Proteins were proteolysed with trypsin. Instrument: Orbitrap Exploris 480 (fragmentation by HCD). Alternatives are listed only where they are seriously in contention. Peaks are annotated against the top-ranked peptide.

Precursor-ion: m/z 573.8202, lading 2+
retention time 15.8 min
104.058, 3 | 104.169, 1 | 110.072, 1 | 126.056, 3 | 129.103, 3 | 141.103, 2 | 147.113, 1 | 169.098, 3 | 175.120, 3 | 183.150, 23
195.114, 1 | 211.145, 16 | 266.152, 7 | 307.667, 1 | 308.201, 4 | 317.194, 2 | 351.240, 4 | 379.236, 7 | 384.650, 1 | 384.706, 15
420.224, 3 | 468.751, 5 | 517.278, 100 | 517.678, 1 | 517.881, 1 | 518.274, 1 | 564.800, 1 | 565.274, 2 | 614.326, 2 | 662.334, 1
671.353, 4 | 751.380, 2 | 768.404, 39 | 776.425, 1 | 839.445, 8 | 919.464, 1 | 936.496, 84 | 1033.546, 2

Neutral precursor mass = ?
Result 1145.626 Da; calc: (m/z − 1.00728) × 2.

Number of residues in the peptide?
Number of residues: 12.

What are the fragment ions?
y1 = 175.120, y3 = 317.194, y5 = 517.278, y6 = 614.326, y6++ = 307.667, y7 = 671.353, y8 = 768.404, y8++ = 384.706, y9 = 839.445, y9++ = 420.224, y10 = 936.496, y10++ = 468.751, y11 = 1033.546, b2 = 211.145, b3 = 308.201, b4 = 379.236, y8-NH3 = 751.380, y10-NH3 = 919.464, a2 = 183.150, a4 = 351.240, PA-CO internal = 141.103, PA internal = 169.098, PP internal = 195.114, PPA internal = 266.152

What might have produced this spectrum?
LPPAPGPAEAAR (0.99)

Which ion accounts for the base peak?
m/z 517.278 is y5: the last 5 residues (AEAAR), charge 1+.

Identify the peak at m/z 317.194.
m/z 317.194 is y3: the last 3 residues (AAR), charge 1+.

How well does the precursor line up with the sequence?
The mass error is +5.7 ppm, as the calculated m/z is 573.8169.

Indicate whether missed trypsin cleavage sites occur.
Zero.